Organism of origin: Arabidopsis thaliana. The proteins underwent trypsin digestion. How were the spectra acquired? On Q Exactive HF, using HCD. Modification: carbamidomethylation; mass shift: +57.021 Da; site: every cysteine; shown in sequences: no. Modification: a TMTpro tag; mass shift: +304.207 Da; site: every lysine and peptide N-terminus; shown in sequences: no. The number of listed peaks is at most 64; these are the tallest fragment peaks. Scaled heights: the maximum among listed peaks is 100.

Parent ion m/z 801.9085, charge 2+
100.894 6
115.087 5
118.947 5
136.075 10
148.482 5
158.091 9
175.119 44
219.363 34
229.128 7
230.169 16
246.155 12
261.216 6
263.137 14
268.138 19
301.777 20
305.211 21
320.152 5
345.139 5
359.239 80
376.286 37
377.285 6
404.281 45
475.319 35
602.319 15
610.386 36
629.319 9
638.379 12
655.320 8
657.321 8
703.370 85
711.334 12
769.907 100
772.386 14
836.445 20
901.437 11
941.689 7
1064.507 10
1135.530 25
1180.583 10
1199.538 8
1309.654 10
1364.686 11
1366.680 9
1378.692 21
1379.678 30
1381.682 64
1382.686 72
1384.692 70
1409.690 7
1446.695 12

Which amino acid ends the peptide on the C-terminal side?
That is arginine (R).

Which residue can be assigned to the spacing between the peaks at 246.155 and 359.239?
With a residue mass of 113.084, leucine or isoleucine (L/I) matches the gap of 113.084.

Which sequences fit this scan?
VAYM(+15.99)DTQDIAR
ID confidence: 0.99
Also possible: none close

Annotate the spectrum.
{"p-CH4SO++": 769.91, "y6": 703.37, "y3": 359.24, "b1": 404.28, "y1": 175.12, "a1": 376.29, "a3": 610.39, "b2": 475.32, "y10-CH4SO": 1135.53, "intact tag": 305.21, "b5-CH4SO": 836.45, "y5": 602.32, "y2": 246.16, "b3": 638.38, "y8-CH4SO": 901.44, "b10-CH4SO": 1364.69, "immonium Y": 136.08, "y1-NH3": 158.09, "y10": 1199.54, "y2-NH3": 229.13, "internal DTQ": 345.14}

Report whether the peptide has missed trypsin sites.
The peptide contains none.

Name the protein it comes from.
Protein HIGH CHLOROPHYLL FLUORESCENCE PHENOTYPE 244, chloroplastic (HCF244, O65502), residues 252 to 262; number of other genes with the same peptide: 1.

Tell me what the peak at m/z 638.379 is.
The m/z 638.379 peak is b3, meaning the first 3 residues (VAY), charge 1+.

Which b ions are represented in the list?
b1, b2 and b3.